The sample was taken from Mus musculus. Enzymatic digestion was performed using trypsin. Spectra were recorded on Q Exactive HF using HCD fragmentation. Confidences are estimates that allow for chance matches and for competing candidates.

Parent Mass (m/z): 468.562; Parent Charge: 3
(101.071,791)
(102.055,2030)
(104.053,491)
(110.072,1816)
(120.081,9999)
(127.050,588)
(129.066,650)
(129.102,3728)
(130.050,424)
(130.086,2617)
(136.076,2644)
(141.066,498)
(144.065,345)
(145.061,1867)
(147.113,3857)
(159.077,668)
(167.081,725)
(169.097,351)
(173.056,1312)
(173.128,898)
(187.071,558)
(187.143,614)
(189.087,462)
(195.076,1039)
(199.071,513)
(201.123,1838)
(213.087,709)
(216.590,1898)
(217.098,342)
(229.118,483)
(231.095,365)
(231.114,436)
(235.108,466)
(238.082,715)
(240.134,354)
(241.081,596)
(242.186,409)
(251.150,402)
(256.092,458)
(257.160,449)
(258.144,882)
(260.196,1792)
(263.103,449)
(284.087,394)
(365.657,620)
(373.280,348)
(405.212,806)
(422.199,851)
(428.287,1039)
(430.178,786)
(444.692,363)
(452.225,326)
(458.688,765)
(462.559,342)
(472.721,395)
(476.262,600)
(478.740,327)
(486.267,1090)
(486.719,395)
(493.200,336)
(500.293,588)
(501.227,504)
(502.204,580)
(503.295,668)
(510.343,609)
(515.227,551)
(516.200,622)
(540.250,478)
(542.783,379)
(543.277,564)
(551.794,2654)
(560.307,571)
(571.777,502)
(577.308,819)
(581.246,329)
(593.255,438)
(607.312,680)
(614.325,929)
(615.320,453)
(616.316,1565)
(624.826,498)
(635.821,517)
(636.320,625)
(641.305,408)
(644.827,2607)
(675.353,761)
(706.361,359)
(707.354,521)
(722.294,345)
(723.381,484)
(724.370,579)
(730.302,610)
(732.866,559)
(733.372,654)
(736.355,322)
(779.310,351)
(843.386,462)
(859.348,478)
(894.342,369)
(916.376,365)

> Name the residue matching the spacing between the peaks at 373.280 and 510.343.
A difference of 137.063 is observed; it matches histidine (H), residue mass 137.059.

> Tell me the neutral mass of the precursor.
(m/z − 1.00728) × 3 = 1402.664 Da.

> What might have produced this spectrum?
N(deam)GECFRADHLLK (prob. 0.99)

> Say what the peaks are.
102.06 = imm E, 110.07 = imm H, 120.08 = imm F, 129.10 = y1-H2O, 130.09 = y1-NH3, 145.06 = a2, 147.11 = y1, 159.08 = int GE-CO, 173.06 = b2, 187.07 = int GE, 187.14 = y3++, 242.19 = y2-H2O, 251.15 = int HL, 260.20 = y2, 284.09 = b3-H2O, 373.28 = y3, 462.56 = precursor-H2O+++, 500.29 = y8++, 510.34 = y4, 516.20 = b9++, 542.78 = y9-H2O++, 543.28 = y9-NH3++, 551.79 = y9++, 607.31 = y10-H2O++, 616.32 = y10++, 635.82 = y11-H2O++, 636.32 = y11-NH3++, 644.83 = y11++, 779.31 = b7, 894.34 = b8

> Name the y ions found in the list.
y1, y2, y3, y4, y8, y9, y10 and y11.

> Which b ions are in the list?
b2, b7, b8 and b9.